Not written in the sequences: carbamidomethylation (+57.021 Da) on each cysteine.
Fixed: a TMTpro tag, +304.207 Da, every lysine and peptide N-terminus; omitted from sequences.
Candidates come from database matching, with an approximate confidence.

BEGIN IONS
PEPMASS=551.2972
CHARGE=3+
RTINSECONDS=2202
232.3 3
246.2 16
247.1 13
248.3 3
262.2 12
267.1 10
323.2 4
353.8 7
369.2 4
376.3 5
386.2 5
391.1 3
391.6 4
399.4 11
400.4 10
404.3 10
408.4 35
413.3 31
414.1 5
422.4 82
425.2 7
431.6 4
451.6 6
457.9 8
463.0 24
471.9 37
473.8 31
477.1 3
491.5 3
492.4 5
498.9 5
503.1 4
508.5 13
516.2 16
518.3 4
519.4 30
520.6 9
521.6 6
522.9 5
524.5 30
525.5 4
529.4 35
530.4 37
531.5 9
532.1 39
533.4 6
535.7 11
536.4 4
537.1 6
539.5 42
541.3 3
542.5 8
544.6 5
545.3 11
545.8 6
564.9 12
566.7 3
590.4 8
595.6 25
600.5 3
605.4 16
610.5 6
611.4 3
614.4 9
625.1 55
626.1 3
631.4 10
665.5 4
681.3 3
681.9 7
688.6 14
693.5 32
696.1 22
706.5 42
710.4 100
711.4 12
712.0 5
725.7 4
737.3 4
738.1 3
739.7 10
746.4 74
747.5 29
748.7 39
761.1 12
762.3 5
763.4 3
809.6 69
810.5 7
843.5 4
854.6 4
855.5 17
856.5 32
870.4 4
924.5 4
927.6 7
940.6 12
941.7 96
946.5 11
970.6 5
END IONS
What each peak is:
y2 +SR: 262.2
y4 +VY: 524.5
y5 +A: 595.6
y6 +D: 710.4
y7 +V: 809.6
y8 +H: 946.5
y8^2: 473.8
b1 +A: 376.3
b4 +TQT: 706.5
b5^2 +H: 422.4
b6^2 +V: 471.9
b7^2 +D: 529.4
b8^2 +A: 564.9
b9^2 +V: 614.4
b10^2 +Y: 696.1
b11^2 +S: 739.7
b4-18: 688.6
b6-18^2: 463.0
b3 or b9-18^2: 605.4
y4+i: 525.5
y6+i: 711.4
y7+i: 810.5
Sequence: ATQTHVDAVYSR
ID confidence: confident
Other possibilities: none in contention
Modifications: only the fixed ones
Intensity explained: 38%
Bond coverage: 9 of 11
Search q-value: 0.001
Source protein: HEAT repeat-containing protein 5B (Heatr5b, Q8C547)
Taxon: Mus musculus
Observed mass: 1650.870 Da
Residues the ladder does not order: T2-T4

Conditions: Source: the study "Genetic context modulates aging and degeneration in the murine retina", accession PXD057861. Sample: Mus musculus. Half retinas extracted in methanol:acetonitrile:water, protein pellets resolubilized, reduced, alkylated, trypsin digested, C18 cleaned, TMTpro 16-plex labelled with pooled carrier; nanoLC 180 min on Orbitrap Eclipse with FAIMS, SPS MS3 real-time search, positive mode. Enzyme: trypsin. Tandem mass spectra were obtained on Orbitrap Eclipse by means of CID fragmentation. The fragment scans are low resolution (about ±0.5 m/z).